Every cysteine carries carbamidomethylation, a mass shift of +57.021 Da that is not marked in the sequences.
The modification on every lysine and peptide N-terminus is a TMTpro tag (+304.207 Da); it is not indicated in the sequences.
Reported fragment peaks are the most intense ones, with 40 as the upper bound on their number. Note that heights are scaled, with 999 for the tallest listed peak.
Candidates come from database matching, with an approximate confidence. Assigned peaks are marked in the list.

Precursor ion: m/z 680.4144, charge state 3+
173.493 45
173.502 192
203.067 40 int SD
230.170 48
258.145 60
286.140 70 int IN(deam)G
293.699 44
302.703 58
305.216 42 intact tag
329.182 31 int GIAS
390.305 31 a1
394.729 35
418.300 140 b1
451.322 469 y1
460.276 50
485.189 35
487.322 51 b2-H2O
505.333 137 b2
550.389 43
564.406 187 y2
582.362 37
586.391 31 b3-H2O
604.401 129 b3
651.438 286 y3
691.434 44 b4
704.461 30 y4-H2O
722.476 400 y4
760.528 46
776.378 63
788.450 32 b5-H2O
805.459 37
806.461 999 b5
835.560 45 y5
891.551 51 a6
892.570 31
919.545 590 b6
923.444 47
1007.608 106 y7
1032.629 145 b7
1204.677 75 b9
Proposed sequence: ISVSDLIN(deam)GIASLK (prob. 0.98)
Chemical formula: C79[13C]14H161N17[15N]4O28; Calculated monoisotopic mass: 2038.2171 Da; Explained intensity: 83%; Source protein: Leukocyte surface antigen CD47 (Cd47, Q61735); Residues the ladder does not order: N8-G9

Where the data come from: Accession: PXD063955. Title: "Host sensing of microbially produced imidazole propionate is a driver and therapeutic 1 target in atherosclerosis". This one is from Mus musculus. The protein sample was treated with trypsin for digestion. Mass spectrometer Orbitrap Fusion, fragmentation HCD.